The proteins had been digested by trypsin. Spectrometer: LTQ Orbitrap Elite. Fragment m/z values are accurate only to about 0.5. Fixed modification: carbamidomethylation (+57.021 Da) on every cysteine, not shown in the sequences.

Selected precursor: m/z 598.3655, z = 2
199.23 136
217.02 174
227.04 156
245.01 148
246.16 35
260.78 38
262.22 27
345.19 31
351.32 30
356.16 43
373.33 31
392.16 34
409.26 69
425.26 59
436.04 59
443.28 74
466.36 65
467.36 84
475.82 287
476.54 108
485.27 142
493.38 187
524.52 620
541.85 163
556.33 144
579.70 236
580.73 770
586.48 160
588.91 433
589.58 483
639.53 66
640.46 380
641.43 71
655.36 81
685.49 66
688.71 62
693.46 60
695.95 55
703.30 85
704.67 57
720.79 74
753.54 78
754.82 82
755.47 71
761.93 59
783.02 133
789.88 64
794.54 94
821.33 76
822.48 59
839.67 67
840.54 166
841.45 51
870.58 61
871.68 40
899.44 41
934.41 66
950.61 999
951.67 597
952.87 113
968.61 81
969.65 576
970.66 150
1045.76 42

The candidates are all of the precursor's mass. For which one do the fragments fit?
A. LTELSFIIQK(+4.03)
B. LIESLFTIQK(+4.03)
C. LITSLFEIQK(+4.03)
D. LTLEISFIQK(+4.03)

The answer is LIESLFTIQK(+4.03), option B. Series b and y, matched ions: 3 for A, 14 for B, 6 for C and 3 for D.

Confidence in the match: 99%
Peak identities: 969.65 -> y8+, 589.58 -> precursor-H2O++, 640.46 -> y5+, 493.38 -> y4+, 840.54 -> y7+, 541.85 -> y9++, 970.66 -> y8+ isotope, 556.33 -> b5+, 485.27 -> y8++, 199.23 -> a2+, 476.54 -> y8-H2O++, 703.30 -> b6+, 753.54 -> y6+, 443.28 -> b4+, 641.43 -> y5+ isotope, 685.49 -> b6-H2O+, 425.26 -> b4-H2O+, 841.45 -> y7+ isotope, 356.16 -> b3+, 1045.76 -> b9+, 262.22 -> y2-NH3+